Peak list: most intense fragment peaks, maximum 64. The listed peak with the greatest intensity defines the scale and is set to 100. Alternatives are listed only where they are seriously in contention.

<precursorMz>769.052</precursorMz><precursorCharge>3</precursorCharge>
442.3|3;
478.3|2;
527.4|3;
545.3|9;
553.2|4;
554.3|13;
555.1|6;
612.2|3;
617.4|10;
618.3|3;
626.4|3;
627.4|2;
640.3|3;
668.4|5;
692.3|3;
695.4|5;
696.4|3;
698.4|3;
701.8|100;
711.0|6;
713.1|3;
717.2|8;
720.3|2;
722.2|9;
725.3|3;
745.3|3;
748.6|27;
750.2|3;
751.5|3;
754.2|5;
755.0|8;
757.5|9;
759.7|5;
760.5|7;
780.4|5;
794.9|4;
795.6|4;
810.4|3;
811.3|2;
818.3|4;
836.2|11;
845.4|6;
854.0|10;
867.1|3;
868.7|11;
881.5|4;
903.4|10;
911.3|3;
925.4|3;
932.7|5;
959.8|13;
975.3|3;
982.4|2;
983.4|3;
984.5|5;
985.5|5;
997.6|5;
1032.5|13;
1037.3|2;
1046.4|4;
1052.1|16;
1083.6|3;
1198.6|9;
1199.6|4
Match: DVAAEVLHFTDPETYPLMTR
Confidence: strong
Chemical formula: C103H157N25O33S; Bond coverage: 7 of 19; Species: Acidithiobacillus caldus
What each peak is: y9++ (554.3); y5 (617.4); y5 13C (618.3); b7 (698.4); y6 (780.4); b15-H2O++ (836.2); y7 (881.5); b9 (982.4); b10 (1083.6); b11 (1198.6); b11 13C (1199.6)

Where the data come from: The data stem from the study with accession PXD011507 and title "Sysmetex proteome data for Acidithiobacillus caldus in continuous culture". The sample derives from Acidithiobacillus caldus. The digestion used trypsin. MS2 spectra: CID, acquired on LTQ Orbitrap Elite. Fragment m/z values are accurate only to about 0.5.